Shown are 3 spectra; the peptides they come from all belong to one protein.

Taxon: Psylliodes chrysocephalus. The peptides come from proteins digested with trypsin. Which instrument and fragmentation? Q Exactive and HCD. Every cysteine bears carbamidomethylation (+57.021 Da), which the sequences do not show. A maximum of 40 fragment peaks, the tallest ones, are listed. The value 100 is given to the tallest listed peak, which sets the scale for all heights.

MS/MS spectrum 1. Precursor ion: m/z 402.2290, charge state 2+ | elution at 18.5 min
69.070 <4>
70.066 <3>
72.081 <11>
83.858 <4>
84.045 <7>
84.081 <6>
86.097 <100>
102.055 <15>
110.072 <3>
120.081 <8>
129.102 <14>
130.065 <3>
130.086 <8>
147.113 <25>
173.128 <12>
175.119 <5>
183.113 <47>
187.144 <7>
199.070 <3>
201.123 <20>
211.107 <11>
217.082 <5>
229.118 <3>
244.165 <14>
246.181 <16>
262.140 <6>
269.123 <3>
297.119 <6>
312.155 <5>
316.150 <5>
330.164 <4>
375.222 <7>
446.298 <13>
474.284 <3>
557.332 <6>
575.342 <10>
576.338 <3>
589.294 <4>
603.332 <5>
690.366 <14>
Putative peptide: ISEVLDK
Confidence: very high, 99%
Fragment annotation:
72.081,imm. V
84.045,imm. E-H2O
84.081,imm. K-NH3
86.097,imm. L/I
102.055,imm. E
129.102,y1-H2O
130.086,y1-NH3
147.113,y1
173.128,a2
183.113,b2-H2O
199.070,internal SE-H2O
201.123,b2
211.107,internal EV-H2O
217.082,internal SE
229.118,internal EV
262.140,y2
312.155,b3-H2O
316.150,internal SEV
330.164,b3
375.222,y3
474.284,y4
603.332,y5
690.366,y6

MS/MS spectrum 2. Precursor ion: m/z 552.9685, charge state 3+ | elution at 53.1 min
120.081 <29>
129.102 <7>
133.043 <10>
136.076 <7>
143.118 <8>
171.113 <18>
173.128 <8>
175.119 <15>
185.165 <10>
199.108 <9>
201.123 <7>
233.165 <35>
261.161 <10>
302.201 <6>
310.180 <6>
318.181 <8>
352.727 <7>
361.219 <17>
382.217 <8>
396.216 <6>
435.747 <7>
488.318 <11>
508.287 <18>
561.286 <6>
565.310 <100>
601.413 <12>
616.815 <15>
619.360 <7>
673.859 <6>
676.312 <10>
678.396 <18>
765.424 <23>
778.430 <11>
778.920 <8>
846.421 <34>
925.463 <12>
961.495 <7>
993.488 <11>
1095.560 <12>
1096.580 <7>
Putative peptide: TPILHGLCSLGFSVR
Confidence: very high, 99%
Fragment annotation:
120.081,imm. F
133.043,imm. C(cam)
171.113,a2
173.128,internal SL-CO
175.119,y1
199.108,b2
201.123,internal SL
310.180,b6^2
318.181,internal LGF
361.219,y3
508.287,y4
565.310,y5
616.815,y11^2
619.360,b6
678.396,y6
765.424,y7
778.430,y14^2
925.463,y8
961.495,b9-H2O
1095.560,y10

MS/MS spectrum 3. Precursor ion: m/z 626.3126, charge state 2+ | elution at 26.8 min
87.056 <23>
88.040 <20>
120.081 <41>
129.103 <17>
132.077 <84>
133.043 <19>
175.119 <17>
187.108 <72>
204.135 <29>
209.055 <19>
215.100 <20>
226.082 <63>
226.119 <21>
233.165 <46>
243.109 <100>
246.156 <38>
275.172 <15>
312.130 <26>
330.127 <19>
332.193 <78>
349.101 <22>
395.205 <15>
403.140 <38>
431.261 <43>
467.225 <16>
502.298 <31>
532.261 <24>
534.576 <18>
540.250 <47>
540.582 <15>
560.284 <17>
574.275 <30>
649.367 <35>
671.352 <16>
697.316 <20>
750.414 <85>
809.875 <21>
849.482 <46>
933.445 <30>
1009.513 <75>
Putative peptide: NQCVTFAVGAGK
Confidence: very high, 99%
Fragment annotation:
87.056,a1
120.081,imm. F
129.103,y1-H2O
133.043,imm. C(cam)
187.108,y2-NH3
204.135,y2
226.082,b2-NH3
243.109,b2
275.172,y3
332.193,y4
403.140,b3
431.261,y5
502.298,y6
560.284,y11-H2O^2
649.367,y7
750.414,y8
849.482,y9
1009.513,y10

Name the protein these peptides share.
Peroxisomal multifunctional enzyme type 2 (PSYICH_LOCUS8535, A0A9P0GF57).

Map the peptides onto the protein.
ISEVLDK (412-418), NQCVTFAVGAGK (441-452), TPILHGLCSLGFSVR (512-526).

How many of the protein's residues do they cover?
34 of 719 amino acid residues (5%).